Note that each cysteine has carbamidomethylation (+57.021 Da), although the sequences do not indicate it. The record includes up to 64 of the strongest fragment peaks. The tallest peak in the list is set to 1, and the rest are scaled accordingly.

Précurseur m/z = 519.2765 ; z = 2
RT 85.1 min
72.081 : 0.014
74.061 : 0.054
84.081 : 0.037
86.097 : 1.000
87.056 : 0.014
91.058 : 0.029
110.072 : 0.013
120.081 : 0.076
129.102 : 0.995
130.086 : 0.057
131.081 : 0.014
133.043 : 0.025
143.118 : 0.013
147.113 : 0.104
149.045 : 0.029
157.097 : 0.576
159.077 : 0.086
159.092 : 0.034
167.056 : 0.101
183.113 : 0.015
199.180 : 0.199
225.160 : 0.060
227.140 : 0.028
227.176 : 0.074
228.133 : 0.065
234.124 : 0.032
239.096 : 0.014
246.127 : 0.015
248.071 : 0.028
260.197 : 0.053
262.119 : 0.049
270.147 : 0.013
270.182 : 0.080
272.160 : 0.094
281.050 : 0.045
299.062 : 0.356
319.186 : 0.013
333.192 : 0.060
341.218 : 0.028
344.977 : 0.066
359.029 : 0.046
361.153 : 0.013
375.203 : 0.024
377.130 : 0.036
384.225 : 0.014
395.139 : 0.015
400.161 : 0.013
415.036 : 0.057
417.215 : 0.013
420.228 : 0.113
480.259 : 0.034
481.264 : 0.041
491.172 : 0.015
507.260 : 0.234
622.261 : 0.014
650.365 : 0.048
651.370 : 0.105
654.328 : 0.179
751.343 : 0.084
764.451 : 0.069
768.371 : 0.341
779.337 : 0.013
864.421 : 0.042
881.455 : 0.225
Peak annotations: 147.113 is y1 +K | 260.197 is y2 +L | 420.228 is y3 +C | 507.260 is y4 +S | 654.328 is y5 +F | 768.371 is y6 +N | 881.455 is y7 +L | 157.097 is b1 +[+43.0058]-I | 270.182 is b2 +L | 384.225 is b3 +N | 130.086 is y1-NH3 | 751.343 is y6-NH3 | 864.421 is y7-NH3 | 129.102 is a1 | 228.133 is int. LN | 234.124 is int. NF-CO | 248.071 is int. SC | 262.119 is int. NF | 361.153 is int. SCL | 375.203 is int. LNF | 377.130 is int. FSC-H2O | 395.139 is int. FSC | 84.081 is Imm-K-NH3 | 86.097 is Imm-L/I | 87.056 is Imm-N | 120.081 is Imm-F | 133.043 is Imm-C(cam)
Best candidate: [+43.0058]-ILNFSCLK
Estimated confidence: 0.99
Alternative assignments: none close
Modified residues: carbamylation on the N-terminus
Chemical formula: C46H76N12O13S
Error: +0.9 ppm
Backbone bonds with an ion: 7 of 7

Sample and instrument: Material from Homo sapiens was analysed. Peptides were generated by digestion with trypsin. Acquired with HCD fragmentation.